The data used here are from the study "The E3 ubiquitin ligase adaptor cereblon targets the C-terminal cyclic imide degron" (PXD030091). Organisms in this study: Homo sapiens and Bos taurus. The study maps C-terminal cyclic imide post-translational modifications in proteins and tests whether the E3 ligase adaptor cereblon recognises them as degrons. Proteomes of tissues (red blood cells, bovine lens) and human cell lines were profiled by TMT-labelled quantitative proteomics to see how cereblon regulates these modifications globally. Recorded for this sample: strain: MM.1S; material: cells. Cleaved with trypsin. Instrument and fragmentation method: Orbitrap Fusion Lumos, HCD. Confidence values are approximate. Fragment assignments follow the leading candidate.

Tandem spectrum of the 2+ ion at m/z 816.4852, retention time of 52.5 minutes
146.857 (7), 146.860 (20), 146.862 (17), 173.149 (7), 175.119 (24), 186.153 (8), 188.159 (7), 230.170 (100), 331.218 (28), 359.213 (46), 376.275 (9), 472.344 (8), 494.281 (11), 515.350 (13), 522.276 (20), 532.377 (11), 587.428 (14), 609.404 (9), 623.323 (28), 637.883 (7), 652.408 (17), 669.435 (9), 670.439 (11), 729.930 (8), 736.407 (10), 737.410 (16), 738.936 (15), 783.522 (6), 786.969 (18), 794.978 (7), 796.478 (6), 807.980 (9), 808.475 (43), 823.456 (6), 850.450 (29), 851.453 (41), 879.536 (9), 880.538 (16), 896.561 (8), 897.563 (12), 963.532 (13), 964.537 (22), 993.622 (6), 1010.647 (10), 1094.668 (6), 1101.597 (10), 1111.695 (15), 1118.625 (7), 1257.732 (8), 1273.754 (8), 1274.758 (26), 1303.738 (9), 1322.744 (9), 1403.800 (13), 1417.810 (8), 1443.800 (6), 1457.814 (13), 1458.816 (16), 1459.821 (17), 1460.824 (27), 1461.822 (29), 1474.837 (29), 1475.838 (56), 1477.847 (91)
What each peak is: 175.12 y1, 230.17 whole tag, 331.22 a1, 359.21 b1, 494.28 a2, 515.35 y2-17, 522.28 b2, 532.38 y2, 623.32 b3, 652.41 y3-17, 669.44 y3, 736.41 b4, 850.45 b5, 879.54 y5-17, 896.56 y5, 963.53 b6, 1273.75 y8
Possible identities:
* (tmt)-EYTINIHK(tmt)R (0.99)
PTMs: a TMT 6/10/11-plex tag on the N-terminus and a TMT 6/10/11-plex tag on K8
Elemental formula: C68[13C]8H124N18[15N]2O19
Bonds covered: 8 of 8
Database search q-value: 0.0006